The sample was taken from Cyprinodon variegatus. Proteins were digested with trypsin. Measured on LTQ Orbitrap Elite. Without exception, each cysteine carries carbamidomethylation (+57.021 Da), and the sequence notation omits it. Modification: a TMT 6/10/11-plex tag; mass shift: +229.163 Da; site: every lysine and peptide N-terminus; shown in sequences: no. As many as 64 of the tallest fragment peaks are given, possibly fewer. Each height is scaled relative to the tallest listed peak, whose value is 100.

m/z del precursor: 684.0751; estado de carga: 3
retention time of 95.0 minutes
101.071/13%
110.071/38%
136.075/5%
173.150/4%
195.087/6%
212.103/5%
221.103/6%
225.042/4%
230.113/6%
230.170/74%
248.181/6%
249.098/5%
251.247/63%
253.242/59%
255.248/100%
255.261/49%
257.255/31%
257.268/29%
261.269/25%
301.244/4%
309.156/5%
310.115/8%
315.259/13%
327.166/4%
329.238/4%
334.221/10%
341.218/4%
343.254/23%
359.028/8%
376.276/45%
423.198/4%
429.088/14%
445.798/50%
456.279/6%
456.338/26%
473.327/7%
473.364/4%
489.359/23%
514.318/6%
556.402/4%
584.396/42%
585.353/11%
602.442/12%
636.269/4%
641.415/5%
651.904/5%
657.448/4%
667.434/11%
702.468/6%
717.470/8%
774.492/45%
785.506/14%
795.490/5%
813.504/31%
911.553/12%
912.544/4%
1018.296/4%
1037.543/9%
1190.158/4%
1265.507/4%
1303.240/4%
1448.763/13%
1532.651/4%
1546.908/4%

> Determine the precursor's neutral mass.
2049.203 Da; that is (m/z − 1.00728) times 3.

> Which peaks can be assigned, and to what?
376.276 is y1 +K, 489.359 is y2 +I, 602.442 is y3 +I, 717.470 is y4 +D, 774.492 is y5 +G, 911.553 is y6 +H, 456.279 is y6^2, 343.254 is b1 +L, 456.338 is b2 +L, 584.396 is b3 +Q, 813.504 is b5 +TQ, 1448.763 is b11, 667.434 is b4-H2O, 795.490 is b5-H2O, 315.259 is a1, 556.402 is a3, 785.506 is a5, 309.156 is internal TQP-H2O, 310.115 is internal HGD, 327.166 is internal TQP, 423.198 is internal HGDI, 636.269 is internal PTQHGD, 101.071 is immonium Q, 110.071 is immonium H, 230.170 is intact tag

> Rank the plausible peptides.
LLQTQPTQHGDIIK
Confidence: confident, 99%

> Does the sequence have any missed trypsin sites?
There are none.

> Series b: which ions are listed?
b1, b2, b3, b5 and b11.